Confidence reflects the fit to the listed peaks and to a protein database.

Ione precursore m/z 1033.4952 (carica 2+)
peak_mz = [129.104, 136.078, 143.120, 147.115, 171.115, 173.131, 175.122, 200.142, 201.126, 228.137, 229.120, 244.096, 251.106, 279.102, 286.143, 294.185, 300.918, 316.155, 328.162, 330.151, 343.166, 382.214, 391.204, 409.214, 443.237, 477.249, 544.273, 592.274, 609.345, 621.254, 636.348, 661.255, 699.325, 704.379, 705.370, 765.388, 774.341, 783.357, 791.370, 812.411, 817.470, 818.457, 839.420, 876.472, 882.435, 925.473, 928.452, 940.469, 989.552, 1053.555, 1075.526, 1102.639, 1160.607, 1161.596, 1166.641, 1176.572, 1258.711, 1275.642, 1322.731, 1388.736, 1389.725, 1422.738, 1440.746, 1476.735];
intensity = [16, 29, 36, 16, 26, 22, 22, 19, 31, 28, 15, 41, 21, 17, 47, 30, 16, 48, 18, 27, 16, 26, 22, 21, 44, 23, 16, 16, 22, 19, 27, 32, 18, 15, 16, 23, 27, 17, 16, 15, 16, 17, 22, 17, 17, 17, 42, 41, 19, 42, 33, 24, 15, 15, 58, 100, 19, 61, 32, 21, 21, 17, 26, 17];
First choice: GIDYDNLVTFYENLDFK
Confidence in the match: 90%
Modified residues: none
Explained intensity: 38%
Backbone bonds with an ion: 12 of 16
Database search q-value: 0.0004
Residues the ladder does not order: G1-I2, Y4-N6, N13-L14
Labelled peaks:
147.115	y1
294.185	y2
409.214	y3
636.348	y5
765.388	y6
928.452	y7
1075.526	y8
1176.572	y9
1275.642	y10
1388.736	y11
171.115	b2
286.143	b3
791.370	b7
129.104	y1-H2O
391.204	y3-H2O
661.255	b6-NH3
774.341	b7-NH3
143.120	a2
343.166	internal DNL
136.078	immonium Y

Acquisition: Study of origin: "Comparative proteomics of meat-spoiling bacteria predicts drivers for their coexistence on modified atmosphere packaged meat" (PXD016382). For digestion, trypsin was used. Acquired on Q Exactive HF-X with HCD.